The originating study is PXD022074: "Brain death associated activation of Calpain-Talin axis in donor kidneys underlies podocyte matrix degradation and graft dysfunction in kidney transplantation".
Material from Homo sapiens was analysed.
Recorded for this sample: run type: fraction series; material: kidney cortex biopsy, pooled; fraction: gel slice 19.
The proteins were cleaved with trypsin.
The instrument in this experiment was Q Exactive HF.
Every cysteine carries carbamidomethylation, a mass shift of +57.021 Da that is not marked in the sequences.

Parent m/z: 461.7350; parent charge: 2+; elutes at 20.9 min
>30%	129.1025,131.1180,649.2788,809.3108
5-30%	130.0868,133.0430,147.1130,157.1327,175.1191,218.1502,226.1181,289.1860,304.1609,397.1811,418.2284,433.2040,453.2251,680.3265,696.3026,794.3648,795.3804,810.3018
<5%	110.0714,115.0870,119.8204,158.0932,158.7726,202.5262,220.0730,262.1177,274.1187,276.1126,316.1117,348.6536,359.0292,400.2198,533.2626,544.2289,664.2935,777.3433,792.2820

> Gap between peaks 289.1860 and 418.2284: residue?
The gap is 129.0424, which matches glutamate (E), residue mass 129.0426.

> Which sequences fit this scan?
KNFDEAAK
Conf.: 99%

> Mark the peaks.
129.1025 (y1-H2O) | 130.0868 (y1-NH3) | 147.1130 (y1) | 218.1502 (y2) | 226.1181 (b2-NH3) | 289.1860 (y3) | 316.1117 (int. DEA) | 400.2198 (y4-H2O) | 418.2284 (y4) | 453.2251 (prec-NH3²⁺) | 533.2626 (y5) | 680.3265 (y6) | 777.3433 (y7-NH3) | 794.3648 (y7)

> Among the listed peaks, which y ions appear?
y1, y2, y3, y4, y5, y6 and y7.